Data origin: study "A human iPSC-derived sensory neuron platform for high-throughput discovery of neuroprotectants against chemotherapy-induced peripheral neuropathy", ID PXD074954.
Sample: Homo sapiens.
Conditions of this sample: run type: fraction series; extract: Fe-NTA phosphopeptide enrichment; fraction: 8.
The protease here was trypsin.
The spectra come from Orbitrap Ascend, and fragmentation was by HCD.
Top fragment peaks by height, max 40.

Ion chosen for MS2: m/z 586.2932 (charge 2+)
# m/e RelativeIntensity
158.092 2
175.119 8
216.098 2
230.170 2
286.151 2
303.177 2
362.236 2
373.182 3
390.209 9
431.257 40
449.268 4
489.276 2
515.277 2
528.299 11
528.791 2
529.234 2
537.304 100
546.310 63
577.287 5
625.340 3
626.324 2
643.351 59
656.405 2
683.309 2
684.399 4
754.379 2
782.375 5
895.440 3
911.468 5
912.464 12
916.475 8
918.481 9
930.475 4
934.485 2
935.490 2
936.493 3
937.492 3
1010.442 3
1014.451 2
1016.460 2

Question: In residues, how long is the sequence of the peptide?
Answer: It contains 8 residues.

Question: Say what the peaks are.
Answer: 175.12 -> y1 +R, 303.18 -> y2 +Q, 390.21 -> y3 +S, 489.28 -> y4 +V, 643.35 -> y6 +PG, 362.24 -> b1 +(+304.21)-G, 529.23 -> b2 +S(+79.97), 683.31 -> b4 +PG, 782.38 -> b5 +V, 158.09 -> y1-17, 286.15 -> y2-17, 373.18 -> y3-17, 625.34 -> y6-18, 626.32 -> y6-17, 431.26 -> b2-98, 684.40 -> b5-98, 754.38 -> a5, 537.30 -> parent-98^2, 577.29 -> parent-18^2, 216.10 -> internal SQ

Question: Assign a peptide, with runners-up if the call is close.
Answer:
  (+304.21)-GS(+79.97)PGVSQR | near certain, 99%

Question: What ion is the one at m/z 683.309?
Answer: At m/z 683.309: b4, corresponding to the first 4 residues (GSPG), charge 1+.

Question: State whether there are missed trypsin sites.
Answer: None present.